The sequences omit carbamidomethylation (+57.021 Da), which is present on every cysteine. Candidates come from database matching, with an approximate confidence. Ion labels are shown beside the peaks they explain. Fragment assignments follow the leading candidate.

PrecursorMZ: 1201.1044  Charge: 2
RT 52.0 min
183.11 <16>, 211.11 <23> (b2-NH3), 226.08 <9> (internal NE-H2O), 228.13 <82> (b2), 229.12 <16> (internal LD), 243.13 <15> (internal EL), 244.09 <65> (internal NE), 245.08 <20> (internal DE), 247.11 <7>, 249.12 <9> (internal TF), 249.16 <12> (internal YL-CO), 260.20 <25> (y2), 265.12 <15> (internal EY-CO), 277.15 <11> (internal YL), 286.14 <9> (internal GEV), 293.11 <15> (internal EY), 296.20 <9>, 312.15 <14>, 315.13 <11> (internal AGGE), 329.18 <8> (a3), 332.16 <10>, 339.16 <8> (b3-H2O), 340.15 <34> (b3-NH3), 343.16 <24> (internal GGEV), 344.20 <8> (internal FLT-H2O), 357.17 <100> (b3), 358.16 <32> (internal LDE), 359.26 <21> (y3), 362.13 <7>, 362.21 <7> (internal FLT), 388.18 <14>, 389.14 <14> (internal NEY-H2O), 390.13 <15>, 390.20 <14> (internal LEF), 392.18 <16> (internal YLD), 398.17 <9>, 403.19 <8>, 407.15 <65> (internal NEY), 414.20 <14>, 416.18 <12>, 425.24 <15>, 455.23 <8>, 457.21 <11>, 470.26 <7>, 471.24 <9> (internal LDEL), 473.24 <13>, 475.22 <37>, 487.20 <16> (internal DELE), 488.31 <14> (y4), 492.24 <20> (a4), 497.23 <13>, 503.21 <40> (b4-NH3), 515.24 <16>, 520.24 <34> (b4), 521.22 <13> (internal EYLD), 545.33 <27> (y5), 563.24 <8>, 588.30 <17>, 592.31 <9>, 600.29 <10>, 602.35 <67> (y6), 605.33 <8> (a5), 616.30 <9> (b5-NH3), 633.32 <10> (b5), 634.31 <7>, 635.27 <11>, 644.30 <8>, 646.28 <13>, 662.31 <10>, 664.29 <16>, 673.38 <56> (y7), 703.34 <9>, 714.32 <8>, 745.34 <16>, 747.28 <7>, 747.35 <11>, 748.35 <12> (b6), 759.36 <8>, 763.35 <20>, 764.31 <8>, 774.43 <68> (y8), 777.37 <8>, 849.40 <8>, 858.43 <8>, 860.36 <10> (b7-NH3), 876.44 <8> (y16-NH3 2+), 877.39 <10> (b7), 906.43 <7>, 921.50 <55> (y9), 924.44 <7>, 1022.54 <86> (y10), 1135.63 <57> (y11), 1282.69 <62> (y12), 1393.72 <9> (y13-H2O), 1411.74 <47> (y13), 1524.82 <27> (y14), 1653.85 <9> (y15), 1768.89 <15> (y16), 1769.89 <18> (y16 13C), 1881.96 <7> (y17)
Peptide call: LNEYLDELEFLTFTAGGEVIK - 0.99
Calculated monoisotopic mass: 2400.2101 Da | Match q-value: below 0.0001 | Organism: Flavobacterium johnsoniae | Measured neutral mass: 2400.194 Da | Order not fixed by the main ion series: L1-N2, I20-K21

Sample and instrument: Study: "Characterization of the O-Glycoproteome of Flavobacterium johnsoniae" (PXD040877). Biological source: Flavobacterium johnsoniae UW101. Sample conditions: strain: UW101; material: soluble fraction; extract: SDS-PAGE gel bands, trypsin digest. Digestion: trypsin. The mass spectrometer used for acquisition was Orbitrap Fusion Lumos.